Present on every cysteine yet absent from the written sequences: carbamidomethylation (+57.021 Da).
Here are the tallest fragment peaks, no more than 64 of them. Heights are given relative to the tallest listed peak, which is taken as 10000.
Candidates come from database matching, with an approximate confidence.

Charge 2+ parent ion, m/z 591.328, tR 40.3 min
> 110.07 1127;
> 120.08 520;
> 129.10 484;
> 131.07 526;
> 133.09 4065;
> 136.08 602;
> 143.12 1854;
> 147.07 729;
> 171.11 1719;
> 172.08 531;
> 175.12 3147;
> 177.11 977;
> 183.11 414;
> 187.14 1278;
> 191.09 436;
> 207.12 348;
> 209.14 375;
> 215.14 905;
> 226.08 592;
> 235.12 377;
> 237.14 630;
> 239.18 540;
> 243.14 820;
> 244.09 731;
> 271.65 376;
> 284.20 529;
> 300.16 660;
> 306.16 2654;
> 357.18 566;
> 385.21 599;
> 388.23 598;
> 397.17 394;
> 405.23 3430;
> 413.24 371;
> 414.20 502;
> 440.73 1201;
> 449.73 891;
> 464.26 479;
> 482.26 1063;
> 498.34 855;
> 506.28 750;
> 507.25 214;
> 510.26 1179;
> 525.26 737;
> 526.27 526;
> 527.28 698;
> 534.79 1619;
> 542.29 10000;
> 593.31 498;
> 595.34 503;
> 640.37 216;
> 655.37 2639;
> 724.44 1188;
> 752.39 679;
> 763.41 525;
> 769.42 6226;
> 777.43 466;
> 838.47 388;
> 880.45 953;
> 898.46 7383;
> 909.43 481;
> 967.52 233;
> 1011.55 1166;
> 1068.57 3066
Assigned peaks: 175.12: y(1) | 306.16: y(2) | 405.23: y(3) | 542.29: y(4) | 655.37: y(5) | 769.42: y(6) | 385.21: y(6) 2+ | 898.46: y(7) | 449.73: y(7) 2+ | 1011.55: y(8) | 506.28: y(8) 2+ | 1068.57: y(9) | 534.79: y(9) 2+ | 171.11: b(2) | 284.20: b(3) | 413.24: b(4) | 527.28: b(5) | 640.37: b(6) | 777.43: b(7) | 525.26: y(4)-NH3 | 752.39: y(6)-NH3 | 880.45: y(7)-H2O | 440.73: y(7)-H2O 2+ | 526.27: y(9)-NH3 2+ | 510.26: b(5)-NH3 | 143.12: a(2) | 209.14: internal HV-CO | 215.14: internal IE-CO | 226.08: internal EN-H2O | 237.14: internal HV | 243.14: internal IE | 244.09: internal EN | 300.16: internal GIE | 357.18: internal IEN | 414.20: internal GIEN | 464.26: internal NIHV | 110.07: imm H
Proposed peptide: IGIENIHVMR
How sure: 0.99
Chemical formula: C51H88N16O14S
Calculated mass: 1180.6387 Da
Intensity explained: 76%
Protein match: Phosphatidylinositol-3-phosphate phosphatase MTMR7 (MTMR7, Q9Y216)
Position in protein: 271-280
Taxon: Homo sapiens

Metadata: The analysed material came from Homo sapiens. The method of fragmentation was HCD.